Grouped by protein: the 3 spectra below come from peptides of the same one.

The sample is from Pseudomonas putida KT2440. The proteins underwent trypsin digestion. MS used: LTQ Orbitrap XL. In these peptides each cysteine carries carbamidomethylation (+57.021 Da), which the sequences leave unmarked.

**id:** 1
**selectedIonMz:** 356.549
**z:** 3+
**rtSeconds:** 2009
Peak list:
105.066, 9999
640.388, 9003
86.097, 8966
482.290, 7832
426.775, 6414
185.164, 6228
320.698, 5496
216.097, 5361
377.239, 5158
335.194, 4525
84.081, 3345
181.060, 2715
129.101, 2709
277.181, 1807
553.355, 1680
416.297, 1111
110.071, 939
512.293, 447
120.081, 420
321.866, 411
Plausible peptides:
1. SQVISHIRK, 0.99
Peaks accounted for:
* 640.388 = y5
* 86.097 = imm(L/I)
* 482.290 = y8-NH3 2+
* 426.775 = y7 2+
* 320.698 = y5 2+
* 216.097 = b2
* 377.239 = y6 2+
* 84.081 = imm(K-NH3)
* 129.101 = y1-H2O
* 277.181 = y4 2+
* 553.355 = y4
* 416.297 = y3
* 110.071 = imm(H)

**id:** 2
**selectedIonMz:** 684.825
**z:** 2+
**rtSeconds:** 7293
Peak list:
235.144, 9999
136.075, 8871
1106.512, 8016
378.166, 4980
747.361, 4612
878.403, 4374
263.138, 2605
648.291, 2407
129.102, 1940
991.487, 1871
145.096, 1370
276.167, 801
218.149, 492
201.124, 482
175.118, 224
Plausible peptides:
1. YVDLMVNEETR, 0.99
Peaks accounted for:
* 235.144 = a2
* 136.075 = imm(Y)
* 1106.512 = y9
* 378.166 = b3
* 747.361 = y6
* 878.403 = y7
* 263.138 = b2
* 648.291 = y5
* 991.487 = y8
* 276.167 = y2
* 175.118 = y1

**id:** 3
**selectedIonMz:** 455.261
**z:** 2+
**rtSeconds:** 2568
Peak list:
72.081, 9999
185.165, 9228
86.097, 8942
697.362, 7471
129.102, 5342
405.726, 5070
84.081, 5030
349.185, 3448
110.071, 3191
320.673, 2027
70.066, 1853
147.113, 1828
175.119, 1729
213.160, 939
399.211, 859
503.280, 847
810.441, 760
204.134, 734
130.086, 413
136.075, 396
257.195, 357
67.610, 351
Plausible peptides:
1. VLGHEGLGK, 0.99
Peaks accounted for:
* 72.081 = imm(V)
* 185.165 = a2
* 86.097 = imm(L/I)
* 697.362 = y7
* 129.102 = y1-H2O
* 405.726 = y8 2+
* 84.081 = imm(K-NH3)
* 349.185 = y7 2+
* 110.071 = imm(H)
* 320.673 = y6 2+
* 147.113 = y1
* 213.160 = b2
* 503.280 = y5
* 810.441 = y8
* 204.134 = y2
* 130.086 = y1-NH3

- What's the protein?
  Lysine--tRNA ligase (lysS, Q88MS3).

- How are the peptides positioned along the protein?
  YVDLMVNEETR (166-176), SQVISHIRK (183-191), VLGHEGLGK (357-365).

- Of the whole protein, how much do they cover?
  6% (29 of 500 residues).